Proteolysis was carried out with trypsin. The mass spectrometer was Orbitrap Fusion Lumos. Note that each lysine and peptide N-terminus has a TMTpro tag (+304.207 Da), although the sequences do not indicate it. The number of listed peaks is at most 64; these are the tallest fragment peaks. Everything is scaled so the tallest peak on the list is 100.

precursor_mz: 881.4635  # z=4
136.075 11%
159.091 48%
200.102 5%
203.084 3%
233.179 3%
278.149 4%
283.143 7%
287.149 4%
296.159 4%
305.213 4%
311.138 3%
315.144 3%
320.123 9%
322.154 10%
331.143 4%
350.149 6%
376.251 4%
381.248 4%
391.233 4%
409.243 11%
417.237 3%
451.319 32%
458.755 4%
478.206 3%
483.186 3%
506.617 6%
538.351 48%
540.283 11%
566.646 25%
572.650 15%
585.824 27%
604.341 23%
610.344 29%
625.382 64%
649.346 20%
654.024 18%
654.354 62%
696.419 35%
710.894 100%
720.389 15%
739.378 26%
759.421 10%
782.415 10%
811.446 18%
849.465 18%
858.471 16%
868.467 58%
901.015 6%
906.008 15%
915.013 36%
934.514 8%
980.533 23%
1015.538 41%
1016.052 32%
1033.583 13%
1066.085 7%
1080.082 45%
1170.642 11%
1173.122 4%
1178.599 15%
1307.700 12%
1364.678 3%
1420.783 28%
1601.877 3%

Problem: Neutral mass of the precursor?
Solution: It is 3521.825 Da, since (m/z − 1.00728) × 4 gives that value.

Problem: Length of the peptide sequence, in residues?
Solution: A total of 27 residues.

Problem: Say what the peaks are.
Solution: y1 (451.319); y2 (538.351); y3 (625.382); y4 (696.419); y5 (811.446); y6 (868.467); y7 (1015.538); y8 (1178.599); y9 (1364.678); b1 (376.251); b4 (649.346); b7 (934.514); b8 (1033.583); b9 (1170.642); b9 2+ (585.824); b10 (1307.700); b10 2+ (654.354); b11 (1420.783); b11 2+ (710.894); b12 2+ (759.421); b12 3+ (506.617); b14 2+ (858.471); b14 3+ (572.650); b15 2+ (915.013); b15 3+ (610.344); b16 2+ (980.533); b16 3+ (654.024); b17 2+ (1016.052); b18 2+ (1080.082); b18 3+ (720.389); b19 2+ (1173.122); b19 3+ (782.415); b14-H2O 2+ (849.465); b15-H2O 2+ (906.008); internal AQ (200.102); internal MA (203.084); internal PPT-H2O (278.149); internal YF-CO (283.143); internal QW-CO (287.149); internal PPT (296.159); internal YF (311.138); internal QW (315.144); internal FGD (320.123); internal WY-CO (322.154); internal MAQ (331.143); internal WY (350.149); internal LPPT (409.243); internal QWY (478.206); internal YFGD (483.186); internal PPTLM (540.283); immonium Y (136.075); immonium W (159.091); intact tag (305.213)

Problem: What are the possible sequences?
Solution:
1) ATGDIATVHHLPPTLMAQWYFGDASSK, high

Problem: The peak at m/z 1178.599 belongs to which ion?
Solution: Peak at m/z 1178.599, assigned y8: the last 8 residues (YFGDASSK), charge 1+.

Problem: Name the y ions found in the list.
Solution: y1, y2, y3, y4, y5, y6, y7, y8 and y9.

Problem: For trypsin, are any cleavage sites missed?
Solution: No missed cleavages.